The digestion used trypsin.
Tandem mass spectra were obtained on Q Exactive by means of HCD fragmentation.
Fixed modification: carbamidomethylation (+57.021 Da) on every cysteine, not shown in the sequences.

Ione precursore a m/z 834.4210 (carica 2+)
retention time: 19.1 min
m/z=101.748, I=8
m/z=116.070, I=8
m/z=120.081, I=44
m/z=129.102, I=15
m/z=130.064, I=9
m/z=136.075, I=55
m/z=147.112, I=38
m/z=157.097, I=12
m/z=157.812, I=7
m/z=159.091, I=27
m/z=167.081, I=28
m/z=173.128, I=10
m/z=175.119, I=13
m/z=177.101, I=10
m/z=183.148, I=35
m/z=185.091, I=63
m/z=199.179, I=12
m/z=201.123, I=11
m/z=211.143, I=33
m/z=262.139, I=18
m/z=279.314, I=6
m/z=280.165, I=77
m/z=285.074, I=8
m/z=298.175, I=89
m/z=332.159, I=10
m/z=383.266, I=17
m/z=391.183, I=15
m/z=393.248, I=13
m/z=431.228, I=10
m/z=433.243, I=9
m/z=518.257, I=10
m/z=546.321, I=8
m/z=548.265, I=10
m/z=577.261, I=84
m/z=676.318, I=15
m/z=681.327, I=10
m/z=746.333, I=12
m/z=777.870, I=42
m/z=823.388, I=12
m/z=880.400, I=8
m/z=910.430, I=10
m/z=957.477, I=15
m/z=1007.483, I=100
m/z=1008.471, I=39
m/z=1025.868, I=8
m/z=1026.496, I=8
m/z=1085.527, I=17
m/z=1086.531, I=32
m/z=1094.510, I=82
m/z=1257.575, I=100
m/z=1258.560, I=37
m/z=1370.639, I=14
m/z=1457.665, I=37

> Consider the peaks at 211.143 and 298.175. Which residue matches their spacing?
Measured gap 87.032 versus residue mass 87.032: a match to serine (S).

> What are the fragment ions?
1257.575 = y10, 1007.483 = y8, 298.175 = b3, 577.261 = y4, 1094.510 = y9, 280.165 = b3-H2O, 185.091 = internal PS, 136.075 = imm Y, 120.081 = imm F, 777.870 = y13++, 147.112 = y1, 183.148 = a2, 211.143 = b2, 167.081 = internal PS-H2O, 159.091 = imm W, 262.139 = y2, 129.102 = y1-H2O, 676.318 = y5, 391.183 = y3, 1370.639 = y11, 393.248 = b4-H2O, 823.388 = y6, 157.097 = internal PS-CO, 201.123 = internal SI, 431.228 = internal PSFV, 910.430 = y7, 332.159 = internal PSF, 173.128 = internal SI-CO

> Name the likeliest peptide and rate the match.
IPSIYSPSFVWEDK [very strong]